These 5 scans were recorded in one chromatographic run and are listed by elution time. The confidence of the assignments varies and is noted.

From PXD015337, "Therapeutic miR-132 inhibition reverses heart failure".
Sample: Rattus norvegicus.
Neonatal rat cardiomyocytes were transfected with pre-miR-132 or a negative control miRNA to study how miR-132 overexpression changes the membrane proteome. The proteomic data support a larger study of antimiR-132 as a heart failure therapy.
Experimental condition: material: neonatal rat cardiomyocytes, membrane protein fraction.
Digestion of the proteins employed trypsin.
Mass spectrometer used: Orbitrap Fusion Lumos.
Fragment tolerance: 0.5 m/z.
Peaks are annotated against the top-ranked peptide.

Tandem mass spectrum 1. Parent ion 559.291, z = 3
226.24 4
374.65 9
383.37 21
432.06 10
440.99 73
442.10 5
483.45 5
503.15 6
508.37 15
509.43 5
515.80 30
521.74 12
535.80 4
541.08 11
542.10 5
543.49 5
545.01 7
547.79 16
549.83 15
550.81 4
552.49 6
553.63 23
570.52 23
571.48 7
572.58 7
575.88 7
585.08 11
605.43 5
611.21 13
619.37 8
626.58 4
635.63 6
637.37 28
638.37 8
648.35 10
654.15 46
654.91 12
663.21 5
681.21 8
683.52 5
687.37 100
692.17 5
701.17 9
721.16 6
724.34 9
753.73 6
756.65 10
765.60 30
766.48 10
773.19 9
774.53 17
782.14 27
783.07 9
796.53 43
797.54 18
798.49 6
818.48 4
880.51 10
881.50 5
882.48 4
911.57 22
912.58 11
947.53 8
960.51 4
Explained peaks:
m/z 508.37: y4
m/z 637.37: y5
m/z 383.37: y6(2+)
m/z 880.51: y7
m/z 440.99: y7(2+)
m/z 654.15: y11(2+)
m/z 782.14: y14(2+)
m/z 521.74: y14(3+)
m/z 483.45: b5
m/z 570.52: b6
m/z 796.53: b8
m/z 911.57: b9
m/z 585.08: b11(2+)
m/z 635.63: b12(2+)
m/z 701.17: b13(2+)
m/z 619.37: y5-H2O
m/z 552.49: b6-H2O
m/z 756.65: b14-H2O(2+)
m/z 765.60: b14(2+) or y6
m/z 509.43: y4 isotope
m/z 571.48: b6 isotope
m/z 638.37: y5 isotope
m/z 797.54: b8 isotope
m/z 881.50: y7 isotope
m/z 912.58: b9 isotope
Putative IDs:
* LGGK[+14.0157]LSPEDKETMEK (fairly confident)
Observed mass: 1674.851 Da
Order taken from the database: G2-K4, P7-E8, E14-K15

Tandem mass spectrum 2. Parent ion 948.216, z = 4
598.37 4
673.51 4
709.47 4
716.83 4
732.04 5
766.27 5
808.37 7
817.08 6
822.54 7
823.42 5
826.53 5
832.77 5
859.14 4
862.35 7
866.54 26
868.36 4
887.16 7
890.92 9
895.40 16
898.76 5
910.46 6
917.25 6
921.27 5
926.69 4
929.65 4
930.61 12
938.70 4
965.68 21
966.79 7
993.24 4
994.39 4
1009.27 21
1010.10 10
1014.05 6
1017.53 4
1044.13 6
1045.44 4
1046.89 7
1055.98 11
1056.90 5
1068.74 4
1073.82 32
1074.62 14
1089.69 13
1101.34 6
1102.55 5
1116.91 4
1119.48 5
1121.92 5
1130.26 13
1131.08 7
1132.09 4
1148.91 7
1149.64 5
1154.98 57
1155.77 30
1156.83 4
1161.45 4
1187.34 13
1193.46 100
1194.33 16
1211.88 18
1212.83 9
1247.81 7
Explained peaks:
m/z 965.68: y17(2+)
m/z 1009.27: y18(2+)
m/z 1073.82: y19(2+)
m/z 1130.26: y20(2+)
m/z 1211.88: y21(2+)
m/z 1154.98: y32(3+)
m/z 930.61: b18(2+)
m/z 1187.34: b23(2+)
Putative IDs:
* VIDPVTGKPC[+57.0215]AGTAYLESPLSSEATPPC[+57.0215]ESREELK picked at isotope +1 (fairly confident)
Observed mass: 3788.835 Da (M+1 peak)
Order taken from the database: V1-D3, P4-A14, P19-E23, A24-K35

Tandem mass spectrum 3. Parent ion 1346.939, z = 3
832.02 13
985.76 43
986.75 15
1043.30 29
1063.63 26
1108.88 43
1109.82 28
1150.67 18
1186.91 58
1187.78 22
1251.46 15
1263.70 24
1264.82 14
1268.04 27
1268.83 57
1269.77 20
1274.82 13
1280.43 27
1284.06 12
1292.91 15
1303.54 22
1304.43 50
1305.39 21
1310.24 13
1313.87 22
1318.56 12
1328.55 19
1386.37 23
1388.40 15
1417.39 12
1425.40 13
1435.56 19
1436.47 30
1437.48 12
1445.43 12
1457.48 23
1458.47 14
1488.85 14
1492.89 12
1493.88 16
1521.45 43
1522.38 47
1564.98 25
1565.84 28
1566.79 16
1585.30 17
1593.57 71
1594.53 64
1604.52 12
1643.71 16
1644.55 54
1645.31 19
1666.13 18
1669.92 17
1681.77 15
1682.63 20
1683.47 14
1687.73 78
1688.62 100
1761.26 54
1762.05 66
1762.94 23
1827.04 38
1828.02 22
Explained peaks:
m/z 1063.63: y9
m/z 1150.67: y10
m/z 1263.70: y11
m/z 832.02: y14(2+)
m/z 985.76: y17(2+)
m/z 1043.30: y18(2+)
m/z 1108.88: y19(2+)
m/z 1186.91: y21(2+)
m/z 1268.04: y22(2+)
m/z 1303.54: y23(2+)
m/z 1521.45: y27(2+)
m/z 1593.57: y29(2+)
m/z 1644.55: y30(2+)
m/z 1687.73: y31(2+)
m/z 1761.26: y32(2+)
m/z 1827.04: y33(2+)
m/z 1388.40: b26(2+)
m/z 1666.13: b31(2+)
m/z 1251.46: b13-H2O
m/z 1435.56: y25(2+) or b27-H2O(2+)
m/z 1264.82: y11 isotope
Putative IDs:
* LSGQMFSTGSGN[+0.9840]TYAYGVMDSGYRQDLSPEEAYDLAR picked at isotope +1 (fairly confident)
Observed mass: 4037.795 Da (M+1 peak)
Order taken from the database: L1-Q4, G9-S10, G11-Y14, G17-V18, S21-Y23, R24-D26, P29-E31, A32-R37

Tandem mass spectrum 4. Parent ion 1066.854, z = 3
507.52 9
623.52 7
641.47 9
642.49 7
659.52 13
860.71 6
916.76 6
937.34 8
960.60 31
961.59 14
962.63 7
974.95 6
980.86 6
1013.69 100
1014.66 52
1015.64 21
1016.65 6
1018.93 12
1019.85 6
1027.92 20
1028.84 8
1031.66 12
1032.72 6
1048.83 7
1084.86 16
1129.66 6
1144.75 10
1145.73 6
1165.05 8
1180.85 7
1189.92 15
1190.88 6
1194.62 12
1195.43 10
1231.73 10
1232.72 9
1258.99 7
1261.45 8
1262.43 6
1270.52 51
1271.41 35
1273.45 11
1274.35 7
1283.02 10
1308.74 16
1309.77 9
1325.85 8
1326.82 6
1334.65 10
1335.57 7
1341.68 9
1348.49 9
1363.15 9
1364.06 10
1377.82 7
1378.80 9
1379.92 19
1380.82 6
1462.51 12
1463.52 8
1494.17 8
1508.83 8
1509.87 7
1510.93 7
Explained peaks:
m/z 1013.69: y9
m/z 507.52: y9(2+)
m/z 1144.75: y10
m/z 1231.73: y11
m/z 937.34: y17(2+)
m/z 1270.52: y23(2+)
m/z 1363.15: y25(2+)
m/z 659.52: b7
m/z 1325.85: b13
m/z 1510.93: b15
m/z 1027.92: b20(2+)
m/z 1341.68: y12-H2O
m/z 641.47: b7-H2O
m/z 1180.85: b12-NH3
m/z 1018.93: b20-H2O(2+)
m/z 1084.86: b11 or b21-NH3(2+)
m/z 1014.66: y9 isotope
m/z 1145.73: y10 isotope
m/z 1232.72: y11 isotope
Putative IDs:
* STGLNSVPSQILQGQWAAQSMPPSFGYSMK picked at isotope +1 (fairly confident)
Observed mass: 3197.540 Da (M+1 peak)
Order taken from the database: S1-N5, S6-V7, P8-Q13, G14-Q15, W16-Q19, P22-K30

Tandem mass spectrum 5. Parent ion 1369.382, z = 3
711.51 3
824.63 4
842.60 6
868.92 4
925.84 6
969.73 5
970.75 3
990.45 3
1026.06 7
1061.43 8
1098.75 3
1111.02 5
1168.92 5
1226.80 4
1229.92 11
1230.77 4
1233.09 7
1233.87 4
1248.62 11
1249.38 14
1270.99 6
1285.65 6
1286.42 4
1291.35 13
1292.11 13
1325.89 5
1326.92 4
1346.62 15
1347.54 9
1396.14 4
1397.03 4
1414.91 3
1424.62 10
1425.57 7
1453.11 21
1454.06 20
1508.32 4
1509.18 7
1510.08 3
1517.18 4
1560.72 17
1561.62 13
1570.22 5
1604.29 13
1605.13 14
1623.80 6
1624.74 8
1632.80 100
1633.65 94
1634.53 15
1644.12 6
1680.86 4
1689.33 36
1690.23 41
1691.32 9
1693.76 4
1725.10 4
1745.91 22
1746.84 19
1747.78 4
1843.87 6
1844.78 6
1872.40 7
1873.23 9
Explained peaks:
m/z 1098.75: y10
m/z 1226.80: y11
m/z 1026.06: y19(2+)
m/z 1111.02: y21(2+)
m/z 1168.92: y22(2+)
m/z 1233.09: y23(2+)
m/z 1346.62: y25(2+)
m/z 1396.14: y26(2+)
m/z 1424.62: y27(2+)
m/z 1453.11: y28(2+)
m/z 1604.29: y31(2+)
m/z 1632.80: y32(2+)
m/z 1689.33: y33(2+)
m/z 1745.91: y34(2+)
m/z 1843.87: y36(2+)
m/z 1229.92: y36(3+)
m/z 1872.40: y37(2+)
m/z 1248.62: y37(3+)
m/z 1291.35: y38(3+)
m/z 842.60: b8
m/z 1414.91: b15
m/z 1725.10: b34(2+)
m/z 1624.74: b17-NH3
Putative IDs:
* SFQGPVLIGSSQGGVNIEDVAAEN[+0.9840]PEAIVKEPVDIIEGVK (leaning)
Observed mass: 4105.124 Da